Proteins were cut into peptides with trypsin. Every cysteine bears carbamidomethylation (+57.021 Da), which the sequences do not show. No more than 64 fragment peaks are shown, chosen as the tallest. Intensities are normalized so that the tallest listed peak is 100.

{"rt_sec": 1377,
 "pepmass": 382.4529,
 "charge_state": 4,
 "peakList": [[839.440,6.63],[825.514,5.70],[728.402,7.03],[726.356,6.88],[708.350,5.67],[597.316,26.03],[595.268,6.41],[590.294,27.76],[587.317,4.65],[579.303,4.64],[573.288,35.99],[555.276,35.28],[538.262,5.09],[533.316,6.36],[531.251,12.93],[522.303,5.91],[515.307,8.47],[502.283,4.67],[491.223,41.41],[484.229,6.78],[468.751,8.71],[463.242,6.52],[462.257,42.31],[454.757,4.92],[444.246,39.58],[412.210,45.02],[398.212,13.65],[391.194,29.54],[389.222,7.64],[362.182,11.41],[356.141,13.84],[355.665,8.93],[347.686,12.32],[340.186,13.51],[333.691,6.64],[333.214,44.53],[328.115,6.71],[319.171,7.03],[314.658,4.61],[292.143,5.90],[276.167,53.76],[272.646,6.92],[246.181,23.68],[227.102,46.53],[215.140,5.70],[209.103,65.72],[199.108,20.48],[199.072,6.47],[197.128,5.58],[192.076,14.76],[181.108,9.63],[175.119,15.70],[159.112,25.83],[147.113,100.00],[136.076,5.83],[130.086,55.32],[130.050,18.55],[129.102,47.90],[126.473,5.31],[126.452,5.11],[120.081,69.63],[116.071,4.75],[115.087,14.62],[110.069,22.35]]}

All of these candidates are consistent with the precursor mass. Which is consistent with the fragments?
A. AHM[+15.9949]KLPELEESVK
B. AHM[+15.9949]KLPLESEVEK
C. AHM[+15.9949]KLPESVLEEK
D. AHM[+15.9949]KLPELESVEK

A. Matching b and y ions: 11 for A, 7 for B, 7 for C and 9 for D.

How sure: 99%
Interpreted peaks: 147.11 y1 | 246.18 y2 | 333.21 y3 | 462.26 y4 | 209.10 b2 | 356.14 b3 | 484.23 b4 | 597.32 b5 | 347.69 b6++ | 412.21 b7++ | 468.75 b8++ | 129.10 y1-H2O | 130.09 y1-NH3 | 444.25 y4-H2O | 573.29 y5-H2O | 533.32 b5-CH4SO | 579.30 b5-H2O | 181.11 a2 | 199.11 int(PE-CO) | 227.10 int(PE) | 340.19 int(LPE) | 389.22 int(M[+15.9949]KL) | 110.07 imm H